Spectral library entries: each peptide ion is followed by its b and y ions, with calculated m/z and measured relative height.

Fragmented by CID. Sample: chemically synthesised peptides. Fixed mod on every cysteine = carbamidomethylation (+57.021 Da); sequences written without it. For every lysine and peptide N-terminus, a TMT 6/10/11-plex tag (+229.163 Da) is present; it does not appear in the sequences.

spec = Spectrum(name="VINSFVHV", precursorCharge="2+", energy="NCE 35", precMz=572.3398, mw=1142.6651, ions=[(255.145,300,"y2"),(329.239,20,"b1"),(354.214,40,"y3"),(442.323,20,"b2"),(501.282,20,"y4"),(513.800,619,"b7^2"),(556.366,20,"b3"),(643.398,50,"b4"),(790.466,260,"b5"),(815.441,20,"y7"),(889.534,999,"b6")])

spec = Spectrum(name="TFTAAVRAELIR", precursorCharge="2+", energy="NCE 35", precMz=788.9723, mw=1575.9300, ions=[(288.203,74,"y2"),(331.218,185,"b1"),(401.287,629,"y3"),(478.286,111,"b2"),(488.793,111,"b7^2"),(499.809,37,"y9^2"),(530.330,111,"y4"),(579.334,111,"b3"),(588.832,259,"b9^2"),(601.367,370,"y5"),(623.867,222,"y11^2"),(645.374,296,"b10^2"),(650.371,148,"b4"),(701.916,629,"b11^2"),(721.408,185,"b5"),(757.468,888,"y6"),(820.477,259,"b6"),(856.536,37,"y7"),(927.573,74,"y8"),(976.578,222,"b7"),(998.611,74,"y9"),(1047.615,74,"b8"),(1099.658,74,"y10"),(1176.657,999,"b9"),(1246.727,111,"y11"),(1289.741,148,"b10"),(1402.826,962,"b11")])

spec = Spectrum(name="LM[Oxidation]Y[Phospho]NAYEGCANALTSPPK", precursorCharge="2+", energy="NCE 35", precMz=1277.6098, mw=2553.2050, ions=[(376.276,210,"y1"),(473.328,150,"y2"),(490.290,20,"b2"),(564.335,10,"y9^2"),(570.381,999,"y3"),(657.413,370,"y4"),(672.861,20,"y11^2"),(733.319,30,"b3"),(758.461,200,"y5"),(818.914,10,"y13^2"),(847.362,70,"b4"),(854.432,70,"y14^2"),(871.545,200,"y6"),(911.454,10,"y15^2"),(918.399,90,"b5"),(942.582,100,"y7"),(1032.969,70,"y16^2"),(1056.625,110,"y8"),(1081.463,140,"b6"),(1106.486,30,"y17^2"),(1127.662,100,"y9"),(1210.505,430,"b7"),(1267.527,10,"b8"),(1287.693,30,"y10"),(1344.714,260,"y11"),(1427.557,60,"b9"),(1473.757,110,"y12"),(1498.594,70,"b10"),(1612.637,100,"b11"),(1636.820,70,"y13"),(1683.675,110,"b12"),(1707.857,50,"y14"),(1796.759,190,"b13"),(1821.900,30,"y15"),(1897.806,20,"b14"),(1984.838,40,"b15")])

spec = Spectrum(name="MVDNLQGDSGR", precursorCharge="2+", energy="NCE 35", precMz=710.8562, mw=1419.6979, ions=[(246.114,20,"y5^2"),(319.172,639,"y3"),(361.211,160,"b1"),(434.199,20,"y4"),(460.279,110,"b2"),(491.221,60,"y5"),(575.306,999,"b3"),(619.279,60,"y6"),(689.349,340,"b4"),(732.363,50,"y7"),(802.433,130,"b5"),(846.406,899,"y8"),(930.492,190,"b6"),(961.433,170,"y9"),(987.513,60,"b7"),(1060.502,200,"y10"),(1102.540,859,"b8"),(1189.572,40,"b9"),(1246.594,60,"b10")])

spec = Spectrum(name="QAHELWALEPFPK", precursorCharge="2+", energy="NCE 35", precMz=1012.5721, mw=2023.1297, ions=[(358.229,70,"b1"),(376.276,60,"y1"),(429.266,90,"b2"),(473.328,779,"y2"),(533.288,20,"b7^2"),(566.325,110,"b3"),(620.397,50,"y3"),(654.351,30,"b9^2"),(695.367,280,"b4"),(717.450,999,"y4"),(798.443,20,"y11^2"),(808.451,340,"b5"),(833.961,10,"y12^2"),(846.492,200,"y5"),(959.576,190,"y6"),(994.531,240,"b6"),(1030.613,190,"y7"),(1065.568,290,"b7"),(1178.652,380,"b8"),(1216.693,230,"y8"),(1307.695,799,"b9"),(1329.777,150,"y9"),(1404.747,30,"b10"),(1458.819,70,"y10"),(1551.816,240,"b11"),(1595.878,60,"y11"),(1666.915,30,"y12")])

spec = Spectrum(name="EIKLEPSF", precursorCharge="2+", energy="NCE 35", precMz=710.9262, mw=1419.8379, ions=[(253.118,20,"y2"),(350.171,50,"y3"),(359.213,60,"b1"),(472.297,190,"b2"),(536.344,999,"b5^2"),(584.871,70,"b6^2"),(628.387,180,"b7^2"),(829.555,30,"b3"),(942.639,40,"b4"),(949.556,40,"y6"),(1062.640,40,"y7"),(1071.681,190,"b5")])

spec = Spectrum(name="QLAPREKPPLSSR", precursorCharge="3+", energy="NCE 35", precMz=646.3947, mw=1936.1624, ions=[(358.229,346,"b1"),(398.256,115,"b5^2"),(462.777,230,"b6^2"),(471.313,192,"b2"),(507.319,230,"y7^2"),(542.350,269,"b3"),(559.320,154,"y5"),(571.840,154,"y8^2"),(639.403,38,"b4"),(656.373,230,"y6"),(689.932,77,"b8^2"),(698.417,230,"y10^2"),(733.936,154,"y11^2"),(738.459,38,"b9^2"),(790.478,653,"y12^2"),(795.504,269,"b5"),(838.517,115,"b11^2"),(882.033,999,"b12^2"),(924.546,38,"b6"),(1013.630,115,"y7"),(1142.673,38,"y8")])

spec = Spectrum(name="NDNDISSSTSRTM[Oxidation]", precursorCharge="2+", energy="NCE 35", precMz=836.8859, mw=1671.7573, ions=[(344.213,60,"b1"),(459.240,370,"b2"),(510.234,20,"y4"),(573.283,60,"b3"),(607.770,20,"y11^2"),(611.282,20,"y5"),(688.310,999,"b4"),(698.314,50,"y6"),(703.839,310,"b11^2"),(754.363,240,"b12^2"),(785.346,80,"y7"),(801.394,200,"b5"),(872.378,120,"y8"),(888.426,70,"b6"),(975.458,50,"b7"),(985.462,519,"y9"),(1062.490,30,"b8"),(1100.489,30,"y10"),(1163.538,30,"b9"),(1214.532,260,"y11"),(1250.570,30,"b10"),(1329.559,30,"y12")])